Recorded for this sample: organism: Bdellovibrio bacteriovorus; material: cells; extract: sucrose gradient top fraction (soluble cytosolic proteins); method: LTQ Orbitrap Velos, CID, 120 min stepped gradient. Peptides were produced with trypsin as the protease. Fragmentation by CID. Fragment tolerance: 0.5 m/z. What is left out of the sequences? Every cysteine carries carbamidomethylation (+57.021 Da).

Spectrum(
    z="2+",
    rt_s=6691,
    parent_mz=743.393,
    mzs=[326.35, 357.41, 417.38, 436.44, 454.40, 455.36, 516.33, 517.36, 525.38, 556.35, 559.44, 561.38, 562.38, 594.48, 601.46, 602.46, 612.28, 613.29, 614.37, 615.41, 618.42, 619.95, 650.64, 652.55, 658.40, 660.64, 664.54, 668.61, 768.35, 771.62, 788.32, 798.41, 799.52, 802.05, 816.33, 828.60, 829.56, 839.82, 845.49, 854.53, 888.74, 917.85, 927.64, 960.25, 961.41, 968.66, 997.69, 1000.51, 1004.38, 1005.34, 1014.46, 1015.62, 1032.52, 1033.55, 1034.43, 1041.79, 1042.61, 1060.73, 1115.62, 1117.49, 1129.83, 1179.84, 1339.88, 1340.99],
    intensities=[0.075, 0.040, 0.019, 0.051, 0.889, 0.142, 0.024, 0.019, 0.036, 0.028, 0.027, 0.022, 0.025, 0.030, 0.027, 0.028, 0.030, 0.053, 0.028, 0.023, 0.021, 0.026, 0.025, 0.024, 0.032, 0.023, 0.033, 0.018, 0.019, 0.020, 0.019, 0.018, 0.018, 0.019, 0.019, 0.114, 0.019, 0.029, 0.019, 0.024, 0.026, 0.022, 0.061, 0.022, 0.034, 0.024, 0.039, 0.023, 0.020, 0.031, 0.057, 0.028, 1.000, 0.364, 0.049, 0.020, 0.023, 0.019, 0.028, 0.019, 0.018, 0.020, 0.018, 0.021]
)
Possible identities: {"GEIAGMVGM[+15.9949]VAPPLK": "firm, 99%"}
Modifications: oxidation on M9; Calculated monoisotopic mass: 1484.7731 Da; Explained intensity: 71%; Backbone bonds with an ion: 7 of 14; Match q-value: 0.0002; Order not fixed by the main ion series: G1-A4, G5-M6, M9-V10, P13-K15
Peaks accounted for:
357.41 → y3
454.40 → y4
525.38 → y5
771.62 → y7
828.60 → y8
927.64 → y9
1115.62 → y11
559.44 → b6
658.40 → b7
961.41 → b10
1032.52 → b11
436.44 → y4-H2O
1014.46 → b11-H2O
455.36 → y4 isotope
829.56 → y8 isotope
1015.62 → b11-H2O isotope
1033.55 → b11 isotope